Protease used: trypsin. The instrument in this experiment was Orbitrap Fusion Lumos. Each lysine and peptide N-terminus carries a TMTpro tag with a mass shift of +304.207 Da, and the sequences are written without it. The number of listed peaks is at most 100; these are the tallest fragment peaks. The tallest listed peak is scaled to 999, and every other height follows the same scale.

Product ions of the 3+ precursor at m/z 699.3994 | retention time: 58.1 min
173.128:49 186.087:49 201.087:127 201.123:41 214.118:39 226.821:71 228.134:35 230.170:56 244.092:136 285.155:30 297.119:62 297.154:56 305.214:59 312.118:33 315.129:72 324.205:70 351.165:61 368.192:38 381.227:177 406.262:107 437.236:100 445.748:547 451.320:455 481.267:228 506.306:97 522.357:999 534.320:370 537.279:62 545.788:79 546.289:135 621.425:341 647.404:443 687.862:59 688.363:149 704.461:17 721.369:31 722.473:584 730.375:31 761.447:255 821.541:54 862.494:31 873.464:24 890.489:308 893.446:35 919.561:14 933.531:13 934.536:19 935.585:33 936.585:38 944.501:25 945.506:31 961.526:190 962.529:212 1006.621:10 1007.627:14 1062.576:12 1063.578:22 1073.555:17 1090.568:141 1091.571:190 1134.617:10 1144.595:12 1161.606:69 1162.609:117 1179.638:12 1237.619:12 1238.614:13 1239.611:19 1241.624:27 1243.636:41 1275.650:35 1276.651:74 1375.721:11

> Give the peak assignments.
* 451.320 = y1 +K
* 522.357 = y2 +A
* 621.425 = y3 +V
* 722.473 = y4 +T
* 821.541 = y5 +V
* 935.585 = y6 +N
* 1006.621 = y7 +A
* 406.262 = b1 +T
* 534.320 = b2 +Q
* 647.404 = b3 +L
* 761.447 = b4 +N
* 890.489 = b5 +E
* 961.526 = b6 +A
* 1090.568 = b7 +E
* 1161.606 = b8 +A
* 1275.650 = b9 +N
* 704.461 = y4-H2O
* 873.464 = b5-NH3
* 944.501 = b6-NH3
* 862.494 = a5
* 933.531 = a6
* 1062.576 = a7
* 173.128 = int(VT-CO)
* 186.087 = int(AN)
* 201.087 = int(EA)
* 201.123 = int(VT)
* 214.118 = int(NV)
* 228.134 = int(LN)
* 244.092 = int(NE)
* 285.155 = int(ANV)
* 297.119 = int(NEA-H2O)
* 315.129 = int(NEA)
* 305.214 = whole tag
* 936.585 = y6 M+1
* 962.529 = b6 M+1
* 1091.571 = b7 M+1

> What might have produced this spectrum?
TQLNEAEANVTVAK
How sure: 99%
Other candidates: nothing close

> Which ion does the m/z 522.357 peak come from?
m/z 522.357 is identified as y2, representing the last 2 residues (AK), charge 1+.